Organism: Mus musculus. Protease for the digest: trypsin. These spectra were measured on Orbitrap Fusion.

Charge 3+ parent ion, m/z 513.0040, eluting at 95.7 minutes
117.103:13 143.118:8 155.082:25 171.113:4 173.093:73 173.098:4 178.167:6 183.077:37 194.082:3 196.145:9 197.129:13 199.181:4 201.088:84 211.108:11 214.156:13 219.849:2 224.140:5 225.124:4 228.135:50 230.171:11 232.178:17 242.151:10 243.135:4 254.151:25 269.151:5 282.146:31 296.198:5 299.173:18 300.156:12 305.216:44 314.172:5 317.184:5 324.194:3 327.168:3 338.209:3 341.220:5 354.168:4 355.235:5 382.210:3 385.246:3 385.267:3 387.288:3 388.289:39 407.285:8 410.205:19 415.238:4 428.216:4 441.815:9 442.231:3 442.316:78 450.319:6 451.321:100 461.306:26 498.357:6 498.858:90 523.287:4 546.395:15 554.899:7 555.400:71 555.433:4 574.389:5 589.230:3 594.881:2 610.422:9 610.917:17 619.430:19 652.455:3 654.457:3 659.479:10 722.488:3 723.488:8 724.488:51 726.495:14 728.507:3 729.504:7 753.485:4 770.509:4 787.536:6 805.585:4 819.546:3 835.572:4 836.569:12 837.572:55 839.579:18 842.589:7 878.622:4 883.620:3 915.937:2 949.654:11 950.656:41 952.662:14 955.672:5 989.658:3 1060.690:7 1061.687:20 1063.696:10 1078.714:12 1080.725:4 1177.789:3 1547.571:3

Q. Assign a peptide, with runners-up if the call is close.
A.
#1 EAVQLLK(tmtpro)K(tmtpro) (99%)

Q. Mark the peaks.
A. y(1)+ = 451.321, y(3)++ = 498.858, b(2)+ = 201.088, y(2)++ = 442.316, a(2)+ = 173.093, y(4)++ = 555.400, int. VQ = 228.135, cleaved tag = 305.216, b(2)-H2O+ = 183.077, b(3)-H2O+ = 282.146, y(5)++ = 619.430, b(4)-H2O+ = 410.205, int. AVQ = 299.173, y(5)-NH3++ = 610.917, int. LK(tmtpro) = 546.395, int. QL-CO = 214.156, b(3)+ = 300.156, int. QL = 242.151, int. LLK(tmtpro) = 659.479, int. AV-CO = 143.118, int. QLLK(tmtpro) = 787.536, int. VQL = 341.220, int. QLL = 355.235, int. AV = 171.113, b(5)-H2O+ = 523.287, b(4)+ = 428.216, y(2)+ = 883.620

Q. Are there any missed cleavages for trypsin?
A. Missed after K7; count 1.

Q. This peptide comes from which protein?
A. Large ribosomal subunit protein uL4 (Rpl4, Q9D8E6), residues 166 to 173.

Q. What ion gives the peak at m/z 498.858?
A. m/z 498.858 = y(3)++; the last 3 residues (LKK), charge 2+.